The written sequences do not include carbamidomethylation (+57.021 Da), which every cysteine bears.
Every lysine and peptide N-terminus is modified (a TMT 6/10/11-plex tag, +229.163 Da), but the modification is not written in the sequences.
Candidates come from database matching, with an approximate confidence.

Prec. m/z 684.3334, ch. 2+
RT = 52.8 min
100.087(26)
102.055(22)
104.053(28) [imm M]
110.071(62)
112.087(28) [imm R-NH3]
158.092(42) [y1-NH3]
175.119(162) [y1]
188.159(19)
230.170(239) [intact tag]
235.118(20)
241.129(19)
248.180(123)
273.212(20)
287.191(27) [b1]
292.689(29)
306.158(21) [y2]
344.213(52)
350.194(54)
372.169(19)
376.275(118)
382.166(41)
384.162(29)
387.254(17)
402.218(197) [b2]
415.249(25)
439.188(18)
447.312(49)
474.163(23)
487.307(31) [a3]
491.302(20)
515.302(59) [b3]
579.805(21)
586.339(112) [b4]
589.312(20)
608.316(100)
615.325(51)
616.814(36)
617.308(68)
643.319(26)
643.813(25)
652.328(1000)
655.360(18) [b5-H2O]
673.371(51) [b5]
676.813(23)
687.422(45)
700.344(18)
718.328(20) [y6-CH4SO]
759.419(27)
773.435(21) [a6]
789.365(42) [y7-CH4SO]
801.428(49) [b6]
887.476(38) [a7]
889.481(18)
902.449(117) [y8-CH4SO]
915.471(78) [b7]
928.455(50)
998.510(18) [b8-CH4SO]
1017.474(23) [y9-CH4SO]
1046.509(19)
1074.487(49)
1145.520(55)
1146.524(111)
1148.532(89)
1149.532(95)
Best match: GDIASQNM(+15.99)MR
P(correct): 55%
Not ruled out: GDIASQNMM(+15.99)R (prob. 45%)
Protein: Collagen alpha-1(XII) chain (Col12a1, Q60847)
Protein positions: 2898-2907
Taxon: Mus musculus
Measured neutral mass: 1366.652 Da

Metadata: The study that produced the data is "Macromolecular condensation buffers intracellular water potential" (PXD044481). The sample was obtained from Mus musculus. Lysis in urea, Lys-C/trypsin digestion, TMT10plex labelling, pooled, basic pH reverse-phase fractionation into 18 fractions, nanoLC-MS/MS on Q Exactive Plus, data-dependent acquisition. Experimental condition: material: primary lung fibroblasts; tmt channels: control, hypoosmotic, hyperosmotic, low temperature, high temperature (duplicates) mixed in one run. Digestion was done with trypsin. Fragmentation method: HCD.